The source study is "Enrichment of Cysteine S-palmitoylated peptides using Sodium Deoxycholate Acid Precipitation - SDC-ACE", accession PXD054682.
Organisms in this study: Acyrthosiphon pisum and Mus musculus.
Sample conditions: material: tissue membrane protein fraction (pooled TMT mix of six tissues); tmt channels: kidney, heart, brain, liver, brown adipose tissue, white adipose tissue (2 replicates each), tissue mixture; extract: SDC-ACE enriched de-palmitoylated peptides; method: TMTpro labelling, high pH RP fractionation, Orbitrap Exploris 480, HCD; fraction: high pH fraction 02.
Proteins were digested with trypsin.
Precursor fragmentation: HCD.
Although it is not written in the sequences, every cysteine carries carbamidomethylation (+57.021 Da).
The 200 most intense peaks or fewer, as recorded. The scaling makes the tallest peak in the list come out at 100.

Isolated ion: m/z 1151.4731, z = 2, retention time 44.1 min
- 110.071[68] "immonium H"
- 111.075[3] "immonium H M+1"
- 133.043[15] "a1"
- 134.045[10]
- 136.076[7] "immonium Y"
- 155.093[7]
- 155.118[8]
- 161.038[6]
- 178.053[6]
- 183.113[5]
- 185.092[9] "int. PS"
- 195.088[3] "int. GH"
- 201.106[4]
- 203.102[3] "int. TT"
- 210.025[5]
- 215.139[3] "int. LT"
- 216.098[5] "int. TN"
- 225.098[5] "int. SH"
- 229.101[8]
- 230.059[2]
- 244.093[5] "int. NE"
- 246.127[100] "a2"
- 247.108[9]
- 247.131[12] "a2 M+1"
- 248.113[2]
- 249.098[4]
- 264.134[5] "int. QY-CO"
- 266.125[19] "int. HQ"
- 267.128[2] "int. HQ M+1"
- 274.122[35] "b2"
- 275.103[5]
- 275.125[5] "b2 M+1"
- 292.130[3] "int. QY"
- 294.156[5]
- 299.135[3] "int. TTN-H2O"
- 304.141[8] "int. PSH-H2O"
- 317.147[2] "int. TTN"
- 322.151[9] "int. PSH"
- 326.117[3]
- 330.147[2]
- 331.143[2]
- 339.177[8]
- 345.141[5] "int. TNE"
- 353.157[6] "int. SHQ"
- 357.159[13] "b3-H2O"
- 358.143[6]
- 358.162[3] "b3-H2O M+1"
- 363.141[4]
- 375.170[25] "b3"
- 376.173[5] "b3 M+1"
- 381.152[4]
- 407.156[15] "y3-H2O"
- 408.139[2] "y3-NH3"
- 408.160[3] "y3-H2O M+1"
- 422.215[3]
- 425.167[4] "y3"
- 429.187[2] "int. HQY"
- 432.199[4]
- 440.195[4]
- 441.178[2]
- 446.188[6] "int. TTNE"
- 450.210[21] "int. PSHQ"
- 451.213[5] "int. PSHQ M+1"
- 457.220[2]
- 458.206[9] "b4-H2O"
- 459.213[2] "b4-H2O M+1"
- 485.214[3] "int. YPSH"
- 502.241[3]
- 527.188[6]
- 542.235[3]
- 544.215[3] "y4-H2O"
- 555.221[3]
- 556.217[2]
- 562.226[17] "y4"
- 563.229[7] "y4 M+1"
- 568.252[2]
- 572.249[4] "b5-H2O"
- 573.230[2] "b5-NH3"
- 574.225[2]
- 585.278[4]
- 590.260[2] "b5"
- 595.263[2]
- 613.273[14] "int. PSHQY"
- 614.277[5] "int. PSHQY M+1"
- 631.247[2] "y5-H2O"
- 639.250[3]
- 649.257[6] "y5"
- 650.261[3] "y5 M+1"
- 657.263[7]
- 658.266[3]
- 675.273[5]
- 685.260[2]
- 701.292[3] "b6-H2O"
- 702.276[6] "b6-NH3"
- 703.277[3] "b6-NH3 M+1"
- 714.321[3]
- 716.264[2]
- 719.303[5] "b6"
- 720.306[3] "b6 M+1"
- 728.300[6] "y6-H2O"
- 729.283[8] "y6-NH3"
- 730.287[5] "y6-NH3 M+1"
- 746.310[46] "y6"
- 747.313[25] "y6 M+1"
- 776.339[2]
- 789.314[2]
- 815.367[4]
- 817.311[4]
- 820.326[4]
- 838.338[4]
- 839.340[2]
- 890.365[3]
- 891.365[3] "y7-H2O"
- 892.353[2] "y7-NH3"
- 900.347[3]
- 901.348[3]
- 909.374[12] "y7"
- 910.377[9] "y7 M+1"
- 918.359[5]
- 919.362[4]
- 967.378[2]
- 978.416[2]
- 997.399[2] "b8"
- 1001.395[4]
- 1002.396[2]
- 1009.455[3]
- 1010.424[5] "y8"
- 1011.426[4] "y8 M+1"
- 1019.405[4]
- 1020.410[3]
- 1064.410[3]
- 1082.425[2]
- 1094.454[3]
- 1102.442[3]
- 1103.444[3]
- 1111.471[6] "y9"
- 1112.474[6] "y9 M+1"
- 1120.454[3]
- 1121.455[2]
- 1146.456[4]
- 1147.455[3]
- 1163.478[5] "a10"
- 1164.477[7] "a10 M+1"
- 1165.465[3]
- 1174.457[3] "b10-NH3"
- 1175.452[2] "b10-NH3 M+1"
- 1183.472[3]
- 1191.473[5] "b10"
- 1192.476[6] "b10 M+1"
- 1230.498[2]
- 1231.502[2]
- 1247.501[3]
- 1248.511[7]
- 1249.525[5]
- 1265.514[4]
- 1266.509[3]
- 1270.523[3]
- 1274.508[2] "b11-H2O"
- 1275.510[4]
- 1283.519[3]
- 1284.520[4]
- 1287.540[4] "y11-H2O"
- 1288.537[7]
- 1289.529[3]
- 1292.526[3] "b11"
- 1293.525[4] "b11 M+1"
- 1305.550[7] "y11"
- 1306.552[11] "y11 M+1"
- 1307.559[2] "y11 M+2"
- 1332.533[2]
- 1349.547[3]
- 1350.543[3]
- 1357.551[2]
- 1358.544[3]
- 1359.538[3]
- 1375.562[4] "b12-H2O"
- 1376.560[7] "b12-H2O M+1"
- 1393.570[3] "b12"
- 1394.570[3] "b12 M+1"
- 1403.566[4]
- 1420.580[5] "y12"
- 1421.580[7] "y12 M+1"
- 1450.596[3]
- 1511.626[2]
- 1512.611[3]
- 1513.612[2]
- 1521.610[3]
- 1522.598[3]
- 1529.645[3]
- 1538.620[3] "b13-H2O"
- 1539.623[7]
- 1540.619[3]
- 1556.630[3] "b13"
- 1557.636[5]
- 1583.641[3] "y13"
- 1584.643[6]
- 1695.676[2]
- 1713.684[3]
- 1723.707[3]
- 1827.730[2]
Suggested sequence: CLTTNEYDGHTTYPSHQYD, probability 99%
Modifications: only the fixed ones
Formula: C98H136N26O37S
Theoretical neutral mass: 2300.9280 Da
Share of listed intensity explained: 67%
Source protein: Flavin reductase (NADPH) (Blvrb, Q923D2)
Location: 188-206
Taxon: Mus musculus